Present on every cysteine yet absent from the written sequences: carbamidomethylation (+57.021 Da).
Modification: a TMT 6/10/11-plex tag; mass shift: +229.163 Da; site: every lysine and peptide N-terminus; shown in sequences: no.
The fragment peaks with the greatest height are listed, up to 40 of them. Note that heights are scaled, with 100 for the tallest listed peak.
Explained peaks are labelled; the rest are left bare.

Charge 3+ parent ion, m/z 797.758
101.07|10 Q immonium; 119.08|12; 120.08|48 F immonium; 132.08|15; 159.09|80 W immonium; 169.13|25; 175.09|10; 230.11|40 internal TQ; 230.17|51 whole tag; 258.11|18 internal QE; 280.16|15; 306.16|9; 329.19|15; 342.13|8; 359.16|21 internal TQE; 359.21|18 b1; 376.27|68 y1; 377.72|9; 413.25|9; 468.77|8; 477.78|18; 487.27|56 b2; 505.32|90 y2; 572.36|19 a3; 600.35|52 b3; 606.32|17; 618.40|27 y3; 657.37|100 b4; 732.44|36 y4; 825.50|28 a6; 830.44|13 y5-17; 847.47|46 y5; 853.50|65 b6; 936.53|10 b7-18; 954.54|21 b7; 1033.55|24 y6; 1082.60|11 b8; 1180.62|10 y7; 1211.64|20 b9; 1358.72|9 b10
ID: EQIGPVTQEFWDNLEK (confident, 99%)
Mods: only the fixed ones
Chemical formula: C103[13C]8H169N23[15N]2O33
Calculated mass: 2390.2524 Da
Bond coverage: 14 of 15

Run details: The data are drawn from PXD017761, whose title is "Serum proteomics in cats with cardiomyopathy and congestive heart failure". organism=Felis catus. Experimental condition: material: serum. The digestion used trypsin. Instrument: Q Exactive.